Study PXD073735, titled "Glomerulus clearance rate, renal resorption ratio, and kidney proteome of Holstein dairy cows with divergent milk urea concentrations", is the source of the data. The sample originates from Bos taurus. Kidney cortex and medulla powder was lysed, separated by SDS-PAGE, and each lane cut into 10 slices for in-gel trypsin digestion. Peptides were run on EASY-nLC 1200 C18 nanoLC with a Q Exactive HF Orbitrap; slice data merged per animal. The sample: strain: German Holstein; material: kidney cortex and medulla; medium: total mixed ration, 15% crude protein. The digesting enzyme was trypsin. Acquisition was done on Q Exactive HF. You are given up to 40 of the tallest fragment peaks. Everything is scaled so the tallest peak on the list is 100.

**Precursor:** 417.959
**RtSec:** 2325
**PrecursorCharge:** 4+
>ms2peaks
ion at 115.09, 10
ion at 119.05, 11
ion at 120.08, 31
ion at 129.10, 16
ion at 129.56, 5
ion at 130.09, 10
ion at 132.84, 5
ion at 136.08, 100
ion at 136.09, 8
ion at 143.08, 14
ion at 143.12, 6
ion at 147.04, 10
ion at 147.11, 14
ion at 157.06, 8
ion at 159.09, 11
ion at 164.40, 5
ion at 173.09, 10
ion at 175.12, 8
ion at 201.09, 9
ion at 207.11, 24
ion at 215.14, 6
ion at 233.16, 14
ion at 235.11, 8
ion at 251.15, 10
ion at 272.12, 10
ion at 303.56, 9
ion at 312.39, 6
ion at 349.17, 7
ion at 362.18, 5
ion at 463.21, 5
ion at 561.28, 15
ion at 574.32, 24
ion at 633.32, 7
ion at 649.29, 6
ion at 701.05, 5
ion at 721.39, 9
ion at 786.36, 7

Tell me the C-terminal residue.
Lysine (K).

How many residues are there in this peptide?
Its length is 14 residues.

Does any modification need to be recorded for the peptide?
No modification to report.

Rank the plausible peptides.
YAAELHVVHWNSDK, probability 99%

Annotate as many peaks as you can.
mz,ion
115.09,AA-CO internal
129.10,y(1)-H2O
130.09,y(1)-NH3
136.08,Imm-Y
143.08,AA internal
147.11,y(1)
159.09,Imm-W
173.09,AE-CO internal
201.09,AE internal
207.11,a(2)
235.11,b(2)
251.15,LH internal
272.12,AAE internal
349.17,y(3)
463.21,y(4)
561.28,y(9)++

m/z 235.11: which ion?
Peak at m/z 235.11, assigned b(2): the first 2 residues (YA), charge 1+.